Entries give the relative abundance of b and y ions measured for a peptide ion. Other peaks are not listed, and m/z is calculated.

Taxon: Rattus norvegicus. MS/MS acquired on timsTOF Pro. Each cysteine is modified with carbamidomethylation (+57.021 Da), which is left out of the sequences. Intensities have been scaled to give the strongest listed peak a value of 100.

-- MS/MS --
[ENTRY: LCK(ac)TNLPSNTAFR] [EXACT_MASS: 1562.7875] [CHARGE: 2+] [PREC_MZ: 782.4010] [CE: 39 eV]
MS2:
274.1220:30.59 (b2)
322.1874:14.93 (y2)
393.2245:29.35 (y3)
444.2275:34.33 (b3)
494.2722:24.62 (y4)
545.2752:11.44 (b4)
608.3151:12.68 (y5)
659.3181:27.37 (b5)
695.3471:12.68 (y6)
772.4022:49.76 (b6)
792.3999:100.00 (y7)
869.4550:8.70 (b7)
905.4839:26.86 (y8)
1019.5269:14.67 (y9)
1120.5746:15.42 (y10)
1242.6147:15.92 (b11)
1290.6801:18.91 (y11)
1450.7107:13.68 (y12)

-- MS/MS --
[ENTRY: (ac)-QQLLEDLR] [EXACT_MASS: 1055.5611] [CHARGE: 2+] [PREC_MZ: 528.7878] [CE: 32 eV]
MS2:
288.2030:81.35 (y2)
299.1350:97.31 (b2)
532.2725:85.35 (y4)
645.3566:29.32 (y5)
654.3457:73.34 (b5)
758.4407:100.00 (y6)

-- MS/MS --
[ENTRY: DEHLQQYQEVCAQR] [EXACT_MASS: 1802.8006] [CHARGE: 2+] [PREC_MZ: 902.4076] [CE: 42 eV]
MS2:
374.2146:78.96 (y3)
382.1357:100.00 (b3)
495.2198:42.11 (b4)
534.2453:78.96 (y4)
623.2784:46.31 (b5)
633.3137:85.25 (y5)
751.3369:70.51 (b6)
890.4149:83.15 (y7)
914.4003:41.06 (b7)
1053.4781:41.06 (y8)
1171.5015:48.41 (b9)
1181.5367:55.81 (y9)

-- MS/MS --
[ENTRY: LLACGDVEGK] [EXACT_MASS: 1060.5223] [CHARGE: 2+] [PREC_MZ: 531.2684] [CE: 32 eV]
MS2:
227.1754:47.75 (b2)
333.1768:30.35 (y3)
432.2453:41.58 (y4)
547.2722:24.72 (y5)
604.2937:100.00 (y6)
764.3243:74.17 (y7)
835.3615:87.65 (y8)
948.4455:35.96 (y9)

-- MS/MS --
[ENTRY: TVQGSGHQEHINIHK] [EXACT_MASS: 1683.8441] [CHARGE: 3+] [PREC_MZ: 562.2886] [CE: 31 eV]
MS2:
201.1234:4.93 (b2)
284.1717:21.28 (y2)
329.1819:5.86 (b3)
381.2245:4.35 (y6++)
386.2034:5.39 (b4)
397.2558:11.71 (y3)
445.7458:4.00 (y7++)
509.7751:1.45 (y8++)
511.2987:16.28 (y4)
531.2416:2.26 (b10++)
578.3045:20.98 (y9++)
587.7836:4.64 (b11++)
606.8152:7.59 (y10++)
624.3828:15.48 (y5)
644.8051:6.09 (b12++)
650.3312:17.21 (y11++)
667.3158:3.83 (b7)
678.8420:100.00 (y12++)
701.3471:6.49 (b13++)
742.8713:68.51 (y13++)
761.4417:15.36 (y6)
769.8766:4.64 (b14++)
792.4055:6.32 (y14++)
795.3744:7.31 (b8)
890.4843:12.46 (y7)
924.4170:5.62 (b9)
1018.5428:7.94 (y8)
1061.4760:0.58 (b10)
1155.6018:2.38 (y9)
1174.5599:3.07 (b11)
1212.6233:0.52 (y10)
1288.6029:2.32 (b12)
1299.6553:1.22 (y11)
1356.6768:2.96 (y12)

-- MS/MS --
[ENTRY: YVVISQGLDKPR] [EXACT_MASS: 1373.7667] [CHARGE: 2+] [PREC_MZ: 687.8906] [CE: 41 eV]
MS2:
263.1390:57.86 (b2)
272.1717:27.37 (y2)
362.2074:30.20 (b3)
400.2667:41.19 (y3)
475.2915:17.61 (b4)
515.2936:16.36 (y4)
562.3235:24.22 (b5)
628.3777:38.99 (y5)
685.3992:63.53 (y6)
690.3821:7.86 (b6)
747.4036:25.78 (b7)
813.4577:54.10 (y7)
900.4897:100.00 (y8)
1013.5738:36.16 (y9)
1112.6422:32.71 (y10)
1211.7107:20.43 (y11)

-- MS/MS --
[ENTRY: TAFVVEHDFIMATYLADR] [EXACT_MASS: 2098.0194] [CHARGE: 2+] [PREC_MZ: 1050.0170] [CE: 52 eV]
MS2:
320.1605:75.98 (b3)
419.2289:59.67 (b4)
518.2973:65.14 (b5)
637.3304:83.74 (y5)
647.3399:7.75 (b6)
738.3781:16.28 (y6)
784.3988:41.09 (b7)
809.4152:9.30 (y7)
899.4258:25.59 (b8)
940.4557:54.25 (y8)
1046.4941:41.09 (b9)
1053.5398:100.00 (y9)
1159.5782:17.83 (b10)
1200.6082:39.53 (y10)
1290.6188:10.85 (b11)
1315.6351:58.94 (y11)
1452.6940:34.11 (y12)
1462.7035:50.39 (b13)
1581.7366:53.47 (y13)

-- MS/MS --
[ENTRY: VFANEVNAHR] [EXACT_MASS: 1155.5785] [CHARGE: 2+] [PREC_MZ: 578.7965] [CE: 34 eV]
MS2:
247.1441:56.01 (b2)
312.1779:51.86 (y2)
318.1812:29.32 (b3)
383.2150:40.31 (y3)
432.2242:34.55 (b4)
497.2579:38.75 (y4)
561.2667:34.03 (b5)
596.3263:66.50 (y5)
660.3351:26.71 (b6)
725.3689:46.61 (y6)
774.3781:30.88 (b7)
839.4119:100.00 (y7)
910.4490:69.09 (y8)
1057.5173:30.88 (y9)

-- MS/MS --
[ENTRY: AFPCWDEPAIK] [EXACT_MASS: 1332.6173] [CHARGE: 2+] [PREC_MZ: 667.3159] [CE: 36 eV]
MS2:
316.1656:100.00 (b3)
428.2867:90.58 (y4)
557.3293:81.15 (y5)
672.3563:83.54 (y6)
858.4356:64.70 (y7)
1018.4662:92.92 (y8)
1115.5190:57.67 (y9)

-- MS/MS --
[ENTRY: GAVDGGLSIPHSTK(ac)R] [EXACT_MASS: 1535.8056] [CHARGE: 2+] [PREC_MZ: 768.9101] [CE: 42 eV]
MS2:
343.1612:51.07 (b4)
345.2245:40.14 (y2)
446.2722:24.82 (y3)
533.3042:32.84 (y4)
570.2882:33.57 (b7)
657.3203:28.47 (b8)
670.3631:44.53 (y5)
767.4159:100.00 (y6)
770.4043:32.13 (b9)
880.4999:44.53 (y7)
967.5320:34.30 (y8)
1004.5160:27.73 (b11)
1080.6160:18.25 (y9)
1137.6375:30.66 (y10)
1194.6589:59.13 (y11)
1309.6859:26.27 (y12)

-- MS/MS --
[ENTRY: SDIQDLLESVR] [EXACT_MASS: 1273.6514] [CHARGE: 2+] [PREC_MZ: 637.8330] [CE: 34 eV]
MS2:
316.1503:67.63 (b3)
361.2194:49.51 (y3)
490.2620:61.91 (y4)
559.2358:11.43 (b5)
603.3461:46.66 (y5)
716.4301:65.72 (y6)
831.4570:100.00 (y7)
914.4465:33.33 (b8)
959.5156:74.27 (y8)
1072.5997:8.57 (y9)

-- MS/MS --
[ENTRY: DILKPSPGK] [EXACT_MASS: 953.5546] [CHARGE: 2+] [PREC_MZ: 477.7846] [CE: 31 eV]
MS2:
229.1183:88.04 (b2)
301.1870:100.00 (y3)
388.2191:52.20 (y4)
485.2718:77.98 (y5)
567.3501:33.96 (b5)
613.3668:81.74 (y6)
654.3821:22.01 (b6)
726.4509:35.23 (y7)
751.4349:16.36 (b7)